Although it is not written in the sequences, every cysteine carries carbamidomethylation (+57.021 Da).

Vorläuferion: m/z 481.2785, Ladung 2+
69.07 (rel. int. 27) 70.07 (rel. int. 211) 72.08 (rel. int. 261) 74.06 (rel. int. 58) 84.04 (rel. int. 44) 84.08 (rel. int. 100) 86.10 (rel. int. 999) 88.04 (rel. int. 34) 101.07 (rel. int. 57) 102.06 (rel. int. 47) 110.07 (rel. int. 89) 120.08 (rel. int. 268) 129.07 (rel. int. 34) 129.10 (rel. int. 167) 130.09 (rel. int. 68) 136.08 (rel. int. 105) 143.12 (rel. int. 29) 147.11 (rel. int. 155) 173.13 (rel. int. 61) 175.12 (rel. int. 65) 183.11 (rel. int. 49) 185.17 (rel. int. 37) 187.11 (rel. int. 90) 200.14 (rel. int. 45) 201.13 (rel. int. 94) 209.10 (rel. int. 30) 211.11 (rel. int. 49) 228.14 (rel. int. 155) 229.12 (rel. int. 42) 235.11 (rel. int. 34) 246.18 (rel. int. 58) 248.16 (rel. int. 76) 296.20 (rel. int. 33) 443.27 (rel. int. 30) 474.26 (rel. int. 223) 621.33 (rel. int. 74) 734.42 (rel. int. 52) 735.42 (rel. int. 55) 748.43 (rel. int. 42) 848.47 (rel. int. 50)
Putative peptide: INLFPETK
Match confidence: very high, 99%
Calculated monoisotopic mass: 960.5280 Da
Precursor mass error: +15.0 ppm
Cleavages seen: 6 of 7
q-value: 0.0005
Observed mass: 960.542 Da
Specificity: one end was not made by the enzyme
Explained peaks: y1 = 147.11 | y2 = 248.16 | y4 = 474.26 | y5 = 621.33 | y6 = 734.42 | y7 = 848.47 | b2 = 228.14 | y1-H2O = 129.10 | y1-NH3 = 130.09 | y4-NH3^2 = 229.12 | b2-NH3 = 211.11 | a2 = 200.14 | imm(P) = 70.07 | imm(T) = 74.06 | imm(E-H2O) = 84.04 | imm(K-NH3) = 84.08 | imm(L/I) = 86.10 | imm(E) = 102.06 | imm(F) = 120.08

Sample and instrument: The sample comes from Homo sapiens. The sample: strain: HK-2; material: cells. Digest: trypsin. The mass spectrometer used was Q Exactive, with HCD as the fragmentation method.